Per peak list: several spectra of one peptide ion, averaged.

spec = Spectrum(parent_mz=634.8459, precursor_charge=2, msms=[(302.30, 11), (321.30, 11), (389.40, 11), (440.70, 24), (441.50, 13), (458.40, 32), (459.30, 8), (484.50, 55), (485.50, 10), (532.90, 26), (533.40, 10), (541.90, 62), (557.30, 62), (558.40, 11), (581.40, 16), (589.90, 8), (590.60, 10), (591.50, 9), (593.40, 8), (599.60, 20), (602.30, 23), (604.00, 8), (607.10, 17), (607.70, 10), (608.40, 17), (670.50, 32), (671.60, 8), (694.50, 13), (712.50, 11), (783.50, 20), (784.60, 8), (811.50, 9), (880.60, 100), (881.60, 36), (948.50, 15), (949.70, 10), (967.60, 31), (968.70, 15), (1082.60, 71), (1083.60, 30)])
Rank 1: SVDSPLIVHSSK
Confidence in the match: very high, 99%
Molecular formula: C55H93N15O19; Cleavages seen: 8 of 11; From protein: L-ornithine N(5)-monooxygenase (sib2, Q9P7T0); Position in protein: 169-180; Protein's organism: Schizosaccharomyces pombe
Peak identities: 302.30 [b(3)+], 321.30 [y(3)+], 389.40 [b(4)+], 458.40 [y(4)+], 459.30 [y(4)+ isotope], 484.50 [y(9)++], 541.90 [y(10)++], 557.30 [y(5)+], 558.40 [y(5)+ isotope], 581.40 [b(6)-H2O+], 599.60 [b(6)+], 670.50 [y(6)+], 671.60 [y(6)+ isotope], 694.50 [b(7)-H2O+], 712.50 [b(7)+], 783.50 [y(7)+], 784.60 [y(7)+ isotope], 811.50 [b(8)+], 880.60 [y(8)+], 881.60 [y(8)+ isotope], 948.50 [b(9)+], 967.60 [y(9)+], 968.70 [y(9)+ isotope], 1082.60 [y(10)+], 1083.60 [y(10)+ isotope]

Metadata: Sample source (organism): Schizosaccharomyces pombe. The fragmentation method was CID. MS2 resolution: low (0.5 m/z tolerance).